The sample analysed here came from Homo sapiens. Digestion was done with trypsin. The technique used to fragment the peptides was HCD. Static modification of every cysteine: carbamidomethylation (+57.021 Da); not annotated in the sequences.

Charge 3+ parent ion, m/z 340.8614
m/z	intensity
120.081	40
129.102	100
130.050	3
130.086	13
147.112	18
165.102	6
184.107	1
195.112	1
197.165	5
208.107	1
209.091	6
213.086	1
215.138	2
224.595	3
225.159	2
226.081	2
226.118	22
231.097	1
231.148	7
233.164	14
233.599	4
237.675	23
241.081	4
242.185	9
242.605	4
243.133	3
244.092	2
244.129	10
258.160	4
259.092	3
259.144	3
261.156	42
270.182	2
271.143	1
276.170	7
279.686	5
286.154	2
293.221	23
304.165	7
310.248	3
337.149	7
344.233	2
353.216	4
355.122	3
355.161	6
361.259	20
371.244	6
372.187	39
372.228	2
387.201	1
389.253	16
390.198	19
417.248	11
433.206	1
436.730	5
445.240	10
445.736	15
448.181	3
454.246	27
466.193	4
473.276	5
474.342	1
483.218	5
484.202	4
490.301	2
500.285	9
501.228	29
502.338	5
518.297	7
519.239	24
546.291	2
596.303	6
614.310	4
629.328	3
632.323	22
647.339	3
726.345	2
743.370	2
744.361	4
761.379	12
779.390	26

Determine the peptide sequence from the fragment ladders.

At charge 3+, a precursor m/z of 340.8614 gives a neutral mass of 1019.562 Da.

y ions read from the C-terminal end; the starting point is water plus a proton (19.018):
y1 147.112: +128.094 = K
y2 261.156: +114.044 = N
y3 390.198: +129.042 = E
y4 519.239: +129.041 = E
y5 632.323: +113.084 = L/I
y6 779.390: +147.067 = F
Remainder from the last y ion to MH+: 241.18 = tentatively K + L/I, order unknown

Reading from the N-terminal end, the b series starts at a proton (1.007):
b2 242.185: +241.178 = tentatively K + L/I, order unknown
b3 389.253: +147.068 = F
b4 502.338: +113.085 = L/I

Result: [gap 241.178]FLEENK, incomplete where a mass is shown. L is written for L/I.

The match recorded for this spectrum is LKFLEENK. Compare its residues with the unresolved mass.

241.178 = LK (calculated 241.179)
Calculated mass 1019.565 Da; observed 1019.562 Da.

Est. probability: 99%
Annotated peaks: imm. F = 120.08, y1-H2O = 129.10, y1-NH3 = 130.09, y1 = 147.11, internal LE-CO = 215.14, b2-NH3 = 225.16, internal EN-H2O = 226.08, internal EE-CO = 231.10, internal EE-H2O = 241.08, b2 = 242.19, internal LE = 243.13, internal EN = 244.09, y2-NH3 = 244.13, internal EE = 259.09, y2 = 261.16, internal KF = 276.17, a3 = 361.26, b3-H2O = 371.24, y3-H2O = 372.19, b3-NH3 = 372.23, b3 = 389.25, y3 = 390.20, y7-H2O++ = 445.24, y7-NH3++ = 445.74, y7++ = 454.25, a4 = 474.34, y4-H2O = 501.23, b4 = 502.34, internal KFLE = 518.30, y4 = 519.24, y5-H2O = 614.31, y5 = 632.32, y6-H2O = 761.38, y6 = 779.39